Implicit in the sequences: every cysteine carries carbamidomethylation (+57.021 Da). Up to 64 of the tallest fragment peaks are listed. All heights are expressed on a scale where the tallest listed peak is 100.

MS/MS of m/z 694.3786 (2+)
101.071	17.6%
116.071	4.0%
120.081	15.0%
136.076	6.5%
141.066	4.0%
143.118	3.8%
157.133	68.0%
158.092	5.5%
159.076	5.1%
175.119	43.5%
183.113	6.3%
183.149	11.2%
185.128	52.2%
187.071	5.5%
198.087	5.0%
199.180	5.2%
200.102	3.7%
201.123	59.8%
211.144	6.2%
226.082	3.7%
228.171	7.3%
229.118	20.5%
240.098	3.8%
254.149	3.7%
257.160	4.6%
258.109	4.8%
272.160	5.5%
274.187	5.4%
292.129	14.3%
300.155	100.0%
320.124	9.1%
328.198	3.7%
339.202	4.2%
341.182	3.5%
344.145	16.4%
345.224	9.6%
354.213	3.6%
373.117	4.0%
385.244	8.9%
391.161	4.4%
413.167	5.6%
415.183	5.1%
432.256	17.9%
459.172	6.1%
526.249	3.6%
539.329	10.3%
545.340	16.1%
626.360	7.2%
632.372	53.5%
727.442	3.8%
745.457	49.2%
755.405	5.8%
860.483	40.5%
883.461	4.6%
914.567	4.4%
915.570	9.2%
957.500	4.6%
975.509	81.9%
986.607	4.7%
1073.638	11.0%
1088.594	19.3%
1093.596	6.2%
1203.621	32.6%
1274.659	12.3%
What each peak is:
  175.12 y1 +R
  274.19 y2 +V
  345.22 y3 +A
  432.26 y4 +S
  545.34 y5 +L
  632.37 y6 +S
  745.46 y7 +L
  860.48 y8 +D
  975.51 y9 +D
  1088.59 y10 +I
  1203.62 y11 +D
  1274.66 y12 +A
  185.13 b2 +LA
  300.16 b3 +D
  158.09 y1-NH3
  257.16 y2-NH3
  328.20 y3-NH3
  727.44 y7-H2O
  957.50 y9-H2O
  157.13 a2
  272.16 a3
  141.07 internal SA-H2O
  159.08 internal SA
  183.11 internal LS-H2O
  187.07 internal AD
  201.12 internal LS
  229.12 internal DI
  344.15 internal DID
  415.18 internal ADID
  459.17 internal DIDD
Top candidate: LADIDDLSLSAVR, probability 99%
Modified residues: none
Formula: C59H102N16O22
Precursor error: +5.2 ppm
Backbone bonds with an ion: 12 of 12
Protein: Glucose-6-phosphate 1-dehydrogenase (zwf, P29686)
Position in protein: 294-306
Species: Synechococcus elongatus
Precursor neutral mass: 1386.743 Da

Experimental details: Sample organism: Synechococcus elongatus PCC 7942 = FACHB-805. Experimental condition: strain: PCC 7942; material: isolated thylakoid membranes; genotype: wild type; medium: BG11; treatment: growth light (40 µmol photons m-2 s-1); time: 14 days. Proteins were cut into peptides with trypsin. MS instrument: Q Exactive.